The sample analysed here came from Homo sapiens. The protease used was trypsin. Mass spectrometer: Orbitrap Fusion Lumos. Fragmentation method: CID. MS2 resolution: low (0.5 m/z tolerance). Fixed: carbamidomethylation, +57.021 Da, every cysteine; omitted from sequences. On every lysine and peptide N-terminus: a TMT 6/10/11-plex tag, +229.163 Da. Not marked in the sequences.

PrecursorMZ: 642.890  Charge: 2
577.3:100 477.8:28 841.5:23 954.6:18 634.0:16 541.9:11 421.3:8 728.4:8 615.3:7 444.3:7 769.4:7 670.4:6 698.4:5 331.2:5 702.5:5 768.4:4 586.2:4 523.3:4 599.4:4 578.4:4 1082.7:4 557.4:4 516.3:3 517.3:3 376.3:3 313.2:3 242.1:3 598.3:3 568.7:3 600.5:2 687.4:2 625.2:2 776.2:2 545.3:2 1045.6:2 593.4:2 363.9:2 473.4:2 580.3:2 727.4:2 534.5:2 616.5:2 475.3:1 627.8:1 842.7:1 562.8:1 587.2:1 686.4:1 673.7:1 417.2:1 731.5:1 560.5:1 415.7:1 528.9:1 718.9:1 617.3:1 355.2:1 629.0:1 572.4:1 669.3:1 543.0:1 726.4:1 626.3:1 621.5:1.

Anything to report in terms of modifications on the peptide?
No, there is none to report.

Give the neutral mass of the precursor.
1283.765 Da, which is the difference m/z − 1.00728 multiplied by 2.

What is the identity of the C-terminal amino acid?
Leucine or isoleucine (L/I).

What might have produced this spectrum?
#1 NDGVLLLQAL: 0.99

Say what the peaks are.
313.2 y(3)-H2O; 331.2 y(3); 444.3 y(4); 516.3 b(3); 557.4 y(5); 598.3 b(4)-NH3; 615.3 b(4); 616.5 b(4) iso1; 634.0 p-H2O(2+); 670.4 y(6); 728.4 b(5); 769.4 y(7); 841.5 b(6); 842.7 b(6) iso1; 954.6 b(7); 1082.7 b(8)

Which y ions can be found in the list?
y3, y4, y5, y6 and y7.

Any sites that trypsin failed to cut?
No missed sites.

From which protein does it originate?
General vesicular transport factor p115 (USO1, O60763), residues 184 to 193.

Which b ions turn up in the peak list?
b3, b4, b5, b6, b7 and b8.